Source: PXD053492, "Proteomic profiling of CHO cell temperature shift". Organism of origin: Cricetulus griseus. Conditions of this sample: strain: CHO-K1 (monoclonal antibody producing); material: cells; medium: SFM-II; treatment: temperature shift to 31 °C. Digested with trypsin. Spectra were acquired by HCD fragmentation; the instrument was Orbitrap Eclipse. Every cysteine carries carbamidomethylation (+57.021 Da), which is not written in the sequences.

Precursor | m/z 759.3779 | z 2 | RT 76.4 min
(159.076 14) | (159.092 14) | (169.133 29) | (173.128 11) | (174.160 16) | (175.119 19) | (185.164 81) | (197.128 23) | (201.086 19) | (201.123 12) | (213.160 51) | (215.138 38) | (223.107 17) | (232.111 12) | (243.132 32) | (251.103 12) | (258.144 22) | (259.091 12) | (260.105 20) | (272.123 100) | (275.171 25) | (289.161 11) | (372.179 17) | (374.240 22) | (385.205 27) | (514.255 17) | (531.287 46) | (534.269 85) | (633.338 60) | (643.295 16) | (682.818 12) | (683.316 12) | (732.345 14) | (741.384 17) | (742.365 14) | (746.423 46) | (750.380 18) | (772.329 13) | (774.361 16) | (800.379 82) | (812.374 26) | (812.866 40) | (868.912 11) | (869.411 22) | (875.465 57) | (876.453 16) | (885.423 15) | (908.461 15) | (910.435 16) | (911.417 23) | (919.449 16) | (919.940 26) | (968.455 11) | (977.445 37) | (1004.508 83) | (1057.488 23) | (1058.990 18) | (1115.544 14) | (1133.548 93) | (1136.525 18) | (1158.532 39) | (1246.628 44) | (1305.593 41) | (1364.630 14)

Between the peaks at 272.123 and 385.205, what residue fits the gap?
It works out to 113.082, which fits leucine or isoleucine (L/I) (residue mass 113.084).

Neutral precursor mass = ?
The expression (m/z − 1.00728) × 2 evaluates to 1516.741 Da.

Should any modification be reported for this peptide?
Negative.

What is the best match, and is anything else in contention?
AAELEEELVCVQK
Confidence: 0.99
Not ruled out: n/a

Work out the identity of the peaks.
275.171,y2+
374.240,y3+
534.269,y4+
633.338,y5+
746.423,y6+
875.465,y7+
1004.508,y8+
1133.548,y9+
1246.628,y10+
272.123,b3+
385.205,b4+
514.255,b5+
643.295,b6+
772.329,b7+
885.423,b8+
258.144,y2-NH3+
1115.544,y9-H2O+
750.380,precursor-H2O++
185.164,int LV-CO
201.086,int AE
213.160,int LV
215.138,int EL-CO
232.111,int VC-CO
243.132,int EL
259.091,int EE
260.105,int VC
372.179,int ELE

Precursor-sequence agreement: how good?
The mass error is -2.0 ppm, as the calculated m/z is 759.3794.

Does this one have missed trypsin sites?
No missed cleavages.